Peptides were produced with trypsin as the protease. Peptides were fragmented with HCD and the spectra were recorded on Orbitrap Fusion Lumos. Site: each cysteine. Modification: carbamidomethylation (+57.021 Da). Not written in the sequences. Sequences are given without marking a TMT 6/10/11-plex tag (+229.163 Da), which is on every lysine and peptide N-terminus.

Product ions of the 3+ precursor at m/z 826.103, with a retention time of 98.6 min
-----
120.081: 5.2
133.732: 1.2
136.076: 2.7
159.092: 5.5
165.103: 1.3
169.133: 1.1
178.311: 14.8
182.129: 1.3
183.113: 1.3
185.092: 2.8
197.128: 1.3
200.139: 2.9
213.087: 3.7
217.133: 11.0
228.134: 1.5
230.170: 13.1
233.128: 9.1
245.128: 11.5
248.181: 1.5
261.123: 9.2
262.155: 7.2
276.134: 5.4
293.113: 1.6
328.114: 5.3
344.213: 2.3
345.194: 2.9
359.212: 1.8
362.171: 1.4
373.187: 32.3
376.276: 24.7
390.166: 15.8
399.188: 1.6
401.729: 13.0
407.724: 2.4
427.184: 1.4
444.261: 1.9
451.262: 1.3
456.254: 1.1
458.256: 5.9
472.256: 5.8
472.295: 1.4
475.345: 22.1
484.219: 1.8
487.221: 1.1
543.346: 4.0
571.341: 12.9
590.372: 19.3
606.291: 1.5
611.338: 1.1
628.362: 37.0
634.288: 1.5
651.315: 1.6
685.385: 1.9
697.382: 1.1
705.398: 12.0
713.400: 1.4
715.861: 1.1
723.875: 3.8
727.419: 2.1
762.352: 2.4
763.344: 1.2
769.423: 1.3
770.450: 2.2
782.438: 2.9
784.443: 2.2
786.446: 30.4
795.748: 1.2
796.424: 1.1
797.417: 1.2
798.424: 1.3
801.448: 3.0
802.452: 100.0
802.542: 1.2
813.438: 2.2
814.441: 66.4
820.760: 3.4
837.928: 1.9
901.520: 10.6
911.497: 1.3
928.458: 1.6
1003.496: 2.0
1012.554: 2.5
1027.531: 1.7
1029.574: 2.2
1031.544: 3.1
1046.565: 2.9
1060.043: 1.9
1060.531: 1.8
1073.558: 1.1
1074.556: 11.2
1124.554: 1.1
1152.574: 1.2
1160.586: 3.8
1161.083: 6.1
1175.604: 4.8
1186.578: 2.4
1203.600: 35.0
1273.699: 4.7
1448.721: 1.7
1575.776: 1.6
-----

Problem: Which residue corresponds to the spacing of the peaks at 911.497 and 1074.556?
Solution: The gap is 163.059, which matches tyrosine (Y), residue mass 163.063.

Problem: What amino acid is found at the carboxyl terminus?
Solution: Lysine, written K.

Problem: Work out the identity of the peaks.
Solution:
120.081  immonium F
136.076  immonium Y
159.092  immonium W
169.133  int(VP-CO)
185.092  int(PD-CO)
197.128  int(VP)
200.139  int(NL-CO)
213.087  int(PD)
217.133  int(PF-CO)
228.134  int(NL)
230.170  tag ion
233.128  int(PY-CO)
245.128  int(PF)
261.123  int(PY)
276.134  int(FQ)
293.113  int(YE)
328.114  int(PDD)
344.213  b1
373.187  int(PFQ)
376.276  y1
390.166  int(PYE)
401.729  y5(2+)
427.184  int(VPDD)
451.262  y6(2+)
458.256  b2
472.256  int(PFQV)
475.345  y2
487.221  int(PYEP)
543.346  a3
571.341  b3
590.372  y3
611.338  b4-NH3
628.362  b4
634.288  int(PYEPF)
705.398  y4
784.443  y5-H2O
786.446  a5
796.424  b5-H2O
797.417  b5-NH3
802.452  y5
814.441  b5
901.520  y6
911.497  b6
1012.554  y7-NH3
1029.574  y7
1046.565  a7
1074.556  b7
1175.604  a8
1186.578  b8-NH3
1203.600  b8
1273.699  y9
1575.776  b11

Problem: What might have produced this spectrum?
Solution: NNLGWPYEPFQVPDDVK
Conf.: 0.99

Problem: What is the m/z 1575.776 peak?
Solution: m/z 1575.776 is labelled b11, which refers to the first 11 residues (NNLGWPYEPFQ), charge 1+.

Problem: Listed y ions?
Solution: y1, y2, y3, y4, y5, y6, y7 and y9.

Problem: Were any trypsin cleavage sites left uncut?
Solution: The peptide contains none.

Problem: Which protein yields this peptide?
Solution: Transketolase-1, chloroplastic (TKL-1, Q8RWV0), residues 354 to 370; it is shared, with other genes numbering 1.